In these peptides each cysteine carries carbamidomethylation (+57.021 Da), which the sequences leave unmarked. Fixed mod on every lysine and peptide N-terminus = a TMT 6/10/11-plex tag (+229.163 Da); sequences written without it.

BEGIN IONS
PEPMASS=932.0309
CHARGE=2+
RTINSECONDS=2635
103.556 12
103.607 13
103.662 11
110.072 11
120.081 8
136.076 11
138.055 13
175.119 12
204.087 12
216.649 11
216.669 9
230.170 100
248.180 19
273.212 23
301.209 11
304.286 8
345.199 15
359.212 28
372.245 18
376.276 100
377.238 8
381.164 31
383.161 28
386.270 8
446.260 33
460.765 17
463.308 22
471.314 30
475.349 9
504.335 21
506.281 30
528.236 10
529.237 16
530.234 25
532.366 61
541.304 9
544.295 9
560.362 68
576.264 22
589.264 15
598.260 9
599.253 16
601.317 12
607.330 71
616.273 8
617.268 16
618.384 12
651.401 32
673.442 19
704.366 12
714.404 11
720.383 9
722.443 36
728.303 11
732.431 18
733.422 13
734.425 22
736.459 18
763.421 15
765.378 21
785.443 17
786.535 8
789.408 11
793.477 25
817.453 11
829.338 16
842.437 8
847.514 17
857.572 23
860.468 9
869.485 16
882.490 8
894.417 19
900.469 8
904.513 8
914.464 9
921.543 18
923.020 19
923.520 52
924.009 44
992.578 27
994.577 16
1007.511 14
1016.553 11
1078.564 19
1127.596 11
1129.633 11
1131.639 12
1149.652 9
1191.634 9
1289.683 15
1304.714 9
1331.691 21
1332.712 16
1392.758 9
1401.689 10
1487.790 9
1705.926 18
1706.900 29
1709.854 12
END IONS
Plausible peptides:
- AAVFNHFISDGVK | 99%
Precursor mass error: +0.9 ppm; Matched intensity: 32%; Backbone bonds with an ion: 11 of 12; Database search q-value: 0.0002; Organism: Rattus norvegicus; Order not fixed by the main ion series: S9-D10
Matched peaks:
Imm-H	110.072
Imm-F	120.081
tag ion	230.170
a1	273.212
b1	301.209
b2	372.245
y1	376.276
b3	471.314
y2	475.349
y3	532.366
b4	618.384
b5	732.431
y5	734.425
y6	847.514
b6	869.485
parent-H2O(2+)	923.020
parent-NH3(2+)	923.520
y7	994.577
b7	1016.553
b8	1129.633
y8	1131.639
b10	1331.691
y10	1392.758
b12	1487.790

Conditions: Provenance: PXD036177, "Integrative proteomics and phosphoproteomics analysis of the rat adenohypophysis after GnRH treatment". Sample from Rattus norvegicus. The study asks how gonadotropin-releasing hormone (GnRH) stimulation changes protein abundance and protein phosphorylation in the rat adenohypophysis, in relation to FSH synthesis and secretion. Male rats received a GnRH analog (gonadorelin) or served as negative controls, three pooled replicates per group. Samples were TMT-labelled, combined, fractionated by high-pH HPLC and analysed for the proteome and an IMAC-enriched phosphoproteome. The sample: material: adenohypophysis; multiplexed conditions: negative control and GnRH (gonadorelin) treated. The peptides come from proteins digested with trypsin. The fragmentation method was HCD, and the measurements were made on Q Exactive HF.